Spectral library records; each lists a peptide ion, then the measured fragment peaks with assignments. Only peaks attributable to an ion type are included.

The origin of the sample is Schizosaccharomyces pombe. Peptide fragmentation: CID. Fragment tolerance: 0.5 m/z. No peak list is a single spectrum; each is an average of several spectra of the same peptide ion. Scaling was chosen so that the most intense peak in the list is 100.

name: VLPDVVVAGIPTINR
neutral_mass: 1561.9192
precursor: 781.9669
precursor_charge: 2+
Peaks
524.4: 3% (b5)
600.4: 100% (y5)
601.6: 6% (y5 M+1)
623.4: 9% (b6)
676.0: 25% (y13^2+)
694.5: 5% (a7)
713.5: 17% (y6)
722.5: 14% (b7)
723.5: 5% (b7 M+1)
770.4: 78% (y7)
771.5: 8% (y7 M+1)
793.5: 7% (b8)
841.6: 22% (y8)
850.4: 18% (b9)
940.6: 14% (y9)
963.5: 80% (b10)
964.5: 10% (b10 M+1)
1039.7: 7% (y10)
Confidence: firm

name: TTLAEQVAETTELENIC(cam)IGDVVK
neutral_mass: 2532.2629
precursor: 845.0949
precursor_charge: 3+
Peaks
460.4: 24% (y4)
517.4: 43% (y5)
630.5: 19% (y6)
644.5: 6% (b6)
694.6: 10% (b13^2+)
743.5: 16% (b7)
745.4: 6% (y13^2+)
759.0: 6% (b14^2+)
790.4: 53% (y7)
791.5: 7% (y7 M+1)
796.1: 13% (y14^2+)
814.4: 13% (b8)
872.5: 48% (b16^2+)
903.6: 7% (y8)
952.4: 9% (b17^2+)
1009.1: 35% (b18^2+)
1017.7: 10% (y9)
1028.6: 13% (b19-H2O^2+)
1037.5: 24% (b19^2+)
1044.6: 10% (b10)
1144.6: 26% (b21^2+)
1146.6: 9% (y10)
1166.1: 8% (y21^2+)
1185.2: 15% (b22-H2O^2+)
1194.3: 100% (b22^2+)
1274.6: 12% (b12)
1516.7: 8% (b14)
Confidence: firm